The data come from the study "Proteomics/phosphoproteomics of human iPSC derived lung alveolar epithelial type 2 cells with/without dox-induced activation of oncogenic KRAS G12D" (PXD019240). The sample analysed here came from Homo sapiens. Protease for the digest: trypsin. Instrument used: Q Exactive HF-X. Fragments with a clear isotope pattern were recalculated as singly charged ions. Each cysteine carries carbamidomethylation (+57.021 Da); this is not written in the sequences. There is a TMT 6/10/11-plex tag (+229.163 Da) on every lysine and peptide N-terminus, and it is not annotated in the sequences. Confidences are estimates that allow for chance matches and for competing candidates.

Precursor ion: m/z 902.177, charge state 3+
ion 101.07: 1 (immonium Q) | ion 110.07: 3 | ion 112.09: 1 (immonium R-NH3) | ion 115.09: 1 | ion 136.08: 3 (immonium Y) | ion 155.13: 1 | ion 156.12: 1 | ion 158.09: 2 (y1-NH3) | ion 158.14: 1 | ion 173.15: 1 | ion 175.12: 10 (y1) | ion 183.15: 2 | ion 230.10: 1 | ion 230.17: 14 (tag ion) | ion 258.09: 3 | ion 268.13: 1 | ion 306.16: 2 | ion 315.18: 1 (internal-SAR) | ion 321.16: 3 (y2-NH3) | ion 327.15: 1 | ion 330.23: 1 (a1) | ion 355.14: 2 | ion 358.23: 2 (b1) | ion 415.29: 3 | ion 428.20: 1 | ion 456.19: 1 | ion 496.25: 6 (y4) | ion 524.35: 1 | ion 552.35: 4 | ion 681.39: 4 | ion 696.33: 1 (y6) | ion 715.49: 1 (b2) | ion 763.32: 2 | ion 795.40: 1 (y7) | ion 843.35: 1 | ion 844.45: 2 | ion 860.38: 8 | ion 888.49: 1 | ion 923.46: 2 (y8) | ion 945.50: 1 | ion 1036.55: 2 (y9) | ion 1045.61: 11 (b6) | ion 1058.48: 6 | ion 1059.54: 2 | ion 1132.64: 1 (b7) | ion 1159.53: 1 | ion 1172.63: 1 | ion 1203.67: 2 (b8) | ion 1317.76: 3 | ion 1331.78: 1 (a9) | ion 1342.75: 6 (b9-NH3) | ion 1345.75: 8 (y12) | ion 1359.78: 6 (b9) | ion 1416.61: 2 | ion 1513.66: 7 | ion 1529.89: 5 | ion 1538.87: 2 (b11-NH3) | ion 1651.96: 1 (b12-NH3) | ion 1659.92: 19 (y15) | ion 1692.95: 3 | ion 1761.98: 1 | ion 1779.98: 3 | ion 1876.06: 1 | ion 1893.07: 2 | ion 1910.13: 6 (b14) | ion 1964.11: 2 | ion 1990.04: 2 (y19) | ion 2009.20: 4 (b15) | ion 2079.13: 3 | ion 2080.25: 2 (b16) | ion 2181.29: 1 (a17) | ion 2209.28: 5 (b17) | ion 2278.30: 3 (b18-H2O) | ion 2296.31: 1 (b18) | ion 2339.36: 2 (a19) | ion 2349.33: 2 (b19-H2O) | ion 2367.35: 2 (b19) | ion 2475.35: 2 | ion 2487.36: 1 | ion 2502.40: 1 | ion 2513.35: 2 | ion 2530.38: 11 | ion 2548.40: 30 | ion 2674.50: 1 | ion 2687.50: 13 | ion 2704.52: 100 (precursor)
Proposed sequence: QKASGDSARPVLLQVAESAYR
Confidence in the match: very strong, 99%
Competing matches: none in contention
Modifications: only the fixed ones
Theoretical neutral mass: 2703.5074 Da
Share of listed intensity explained: 61%
Measured neutral mass: 2703.509 Da